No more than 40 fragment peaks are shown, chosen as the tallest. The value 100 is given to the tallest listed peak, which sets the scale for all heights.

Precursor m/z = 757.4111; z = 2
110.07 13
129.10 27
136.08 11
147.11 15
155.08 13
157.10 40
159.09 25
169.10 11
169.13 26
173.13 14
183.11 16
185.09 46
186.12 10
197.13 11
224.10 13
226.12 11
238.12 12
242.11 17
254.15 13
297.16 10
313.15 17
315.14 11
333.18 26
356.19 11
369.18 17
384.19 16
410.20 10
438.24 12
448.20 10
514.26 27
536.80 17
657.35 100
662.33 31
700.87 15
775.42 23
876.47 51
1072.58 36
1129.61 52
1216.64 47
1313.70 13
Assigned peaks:
- 147.11: y1 +K
- 333.18: y3 +GE
- 448.20: y4 +N(+0.98)
- 662.33: y6 +TI
- 775.42: y7 +I
- 876.47: y8 +T
- 1072.58: y10 +PV
- 536.80: y10++
- 1129.61: y11 +G
- 1216.64: y12 +S
- 1313.70: y13 +P
- 657.35: y13++
- 700.87: y14++ +S
- 129.10: y1-H2O
- 183.11: b2-H2O
- 173.13: a2
- 155.08: internal GP
- 157.10: internal SP-CO
- 169.13: internal PV-CO
- 185.09: internal SP
- 197.13: internal PV
- 224.10: internal PSG-H2O
- 242.11: internal PSG
- 254.15: internal GPV
- 438.24: internal PSGPV
Putative IDs:
1) LSPSGPVTITIN(+0.98)GEK - 99%
PTMs: deamidation on N12
Formula: C66H112N16O24
Theoretical neutral mass: 1512.8035 Da
Error: +2.7 ppm
Explained intensity: 76%
Bonds covered: 11 of 14

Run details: Material from Maribacter sp. MAR_2009_72 was analysed. The sample: strain: MAR_2009_72 (DSM 29384); material: cells; medium: HaHa_100V with 0.3 g/L casamino acids; treatment: galactose; dose: 2 g/L; time: harvest at OD600 0.25. Proteins were proteolysed with trypsin. Instrument: Q Exactive HF, HCD.